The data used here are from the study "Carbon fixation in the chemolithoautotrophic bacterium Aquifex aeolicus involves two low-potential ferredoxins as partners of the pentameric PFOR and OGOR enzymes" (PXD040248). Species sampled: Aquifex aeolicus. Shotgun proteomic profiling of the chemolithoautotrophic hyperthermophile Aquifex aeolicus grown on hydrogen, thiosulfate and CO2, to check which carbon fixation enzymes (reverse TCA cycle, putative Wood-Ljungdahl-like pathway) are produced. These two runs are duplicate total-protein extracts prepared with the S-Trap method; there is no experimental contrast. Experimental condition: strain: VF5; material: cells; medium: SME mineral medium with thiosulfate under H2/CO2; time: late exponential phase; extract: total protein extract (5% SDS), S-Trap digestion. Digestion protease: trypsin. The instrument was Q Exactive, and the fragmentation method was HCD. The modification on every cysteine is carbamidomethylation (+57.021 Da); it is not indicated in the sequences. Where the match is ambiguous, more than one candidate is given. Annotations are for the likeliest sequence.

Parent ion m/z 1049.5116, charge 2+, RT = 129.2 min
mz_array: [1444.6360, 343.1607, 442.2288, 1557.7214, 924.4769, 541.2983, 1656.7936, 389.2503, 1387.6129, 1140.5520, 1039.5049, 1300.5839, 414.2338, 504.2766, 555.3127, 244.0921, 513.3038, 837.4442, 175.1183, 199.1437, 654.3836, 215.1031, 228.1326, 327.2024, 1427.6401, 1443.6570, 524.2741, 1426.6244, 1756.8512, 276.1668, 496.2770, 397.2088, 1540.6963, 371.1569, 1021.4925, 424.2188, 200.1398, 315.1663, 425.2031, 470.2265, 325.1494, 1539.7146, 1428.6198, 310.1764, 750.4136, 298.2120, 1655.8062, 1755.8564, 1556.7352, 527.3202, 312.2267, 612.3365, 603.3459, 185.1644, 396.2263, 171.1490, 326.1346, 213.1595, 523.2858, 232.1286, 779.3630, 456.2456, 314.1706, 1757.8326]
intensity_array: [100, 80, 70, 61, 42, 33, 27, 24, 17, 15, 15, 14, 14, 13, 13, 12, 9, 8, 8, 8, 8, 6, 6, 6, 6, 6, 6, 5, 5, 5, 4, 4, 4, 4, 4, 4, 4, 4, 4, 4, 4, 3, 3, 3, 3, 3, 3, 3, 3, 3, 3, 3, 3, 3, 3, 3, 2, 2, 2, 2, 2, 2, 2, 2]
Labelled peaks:
y1 +R 175.12
y2 +T 276.17
y3 +L 389.25
y4 +D 504.28
y5 +V 603.35
y6 +F 750.41
y7 +S 837.44
y8 +S 924.48
y9 +N(deam) 1039.50
y10 +T 1140.55
y11 +C 1300.58
y12 +S 1387.61
y13 +G 1444.64
y14 +I 1557.72
y14^2 779.36
y15 +V 1656.79
y16 +V 1755.86
b2 +VD 215.10
b3 +Q 343.16
b4 +V 442.23
b5 +V 541.30
b6 +I 654.38
y9-18 1021.49
y13-18 1426.62
y14-18 1539.71
y14-17 1540.70
b3-18 325.15
b3-17 326.13
b4-18 424.22
b4-17 425.20
b5-18 523.29
b5-17 524.27
a3 315.17
a4 414.23
a5 513.30
int VV-28 171.15
int VI-28 185.16
int VV 199.14
int QV-28 200.14
int VI 213.16
int QV 228.13
int DQ 244.09
int VVI 312.23
int QVV 327.20
y13-18 13C 1427.64
y16 13C 1756.85
Call: VDQVVIGSCTN(deam)SSFVDLTR - secure
Mods: deamidation on N11; Formula: C88H144N24O33S; Calculated monoisotopic mass: 2097.0048 Da; Precursor mass error: +1.8 ppm; Cleavages seen: 17 of 18; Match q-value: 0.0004; Measured neutral mass: 2097.009 Da